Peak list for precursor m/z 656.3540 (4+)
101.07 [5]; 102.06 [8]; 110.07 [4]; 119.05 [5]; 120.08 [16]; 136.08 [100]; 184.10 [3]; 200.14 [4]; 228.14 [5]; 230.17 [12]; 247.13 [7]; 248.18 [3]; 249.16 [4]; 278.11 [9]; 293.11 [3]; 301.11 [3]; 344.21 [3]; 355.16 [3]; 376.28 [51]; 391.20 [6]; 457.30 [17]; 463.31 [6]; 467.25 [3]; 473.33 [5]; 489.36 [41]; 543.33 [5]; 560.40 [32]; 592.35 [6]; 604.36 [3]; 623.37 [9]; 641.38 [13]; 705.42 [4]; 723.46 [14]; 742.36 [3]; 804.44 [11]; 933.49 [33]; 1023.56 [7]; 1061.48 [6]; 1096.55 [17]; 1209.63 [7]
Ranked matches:
1. [TMT6plex]-NLPSYEYLYNLGDQYALK[TMT6plex] [99%]
Molecular formula: C117[13C]8H186N24[15N]2O35 | Calculated monoisotopic mass: 2621.3783 Da | Precursor error: +3.3 ppm | Cleavages seen: 12 of 17 | Source protein: Dolichyl-diphosphooligosaccharide--protein glycosyltransferase subunit 1 (Rpn1, P07153) | Organism: Rattus norvegicus | Neutral mass: 2621.387 Da | Specificity: one end was not made by the enzyme
Fragment annotation: 101.07 -> Q immonium, 102.06 -> E immonium, 136.08 -> Y immonium, 200.14 -> internal-NL-CO, 228.14 -> internal-NL, 230.17 -> cleaved tag, 278.11 -> internal-YN, 293.11 -> internal-YE, 301.11 -> internal-GDQ, 344.21 -> b1, 376.28 -> y1, 391.20 -> internal-LYN, 457.30 -> b2, 489.36 -> y2, 560.40 -> y3, 623.37 -> b4-H2O, 641.38 -> b4, 723.46 -> y4, 804.44 -> b5, 933.49 -> b6, 1023.56 -> y7, 1096.55 -> b7, 1209.63 -> b8

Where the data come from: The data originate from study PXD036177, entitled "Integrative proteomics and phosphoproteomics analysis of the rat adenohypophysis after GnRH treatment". In terms of species, the sample is from Rattus norvegicus. Recorded for this sample: material: adenohypophysis; multiplexed conditions: negative control and GnRH (gonadorelin) treated. The digestion used trypsin. Acquisition details: instrument Q Exactive HF, fragmentation HCD.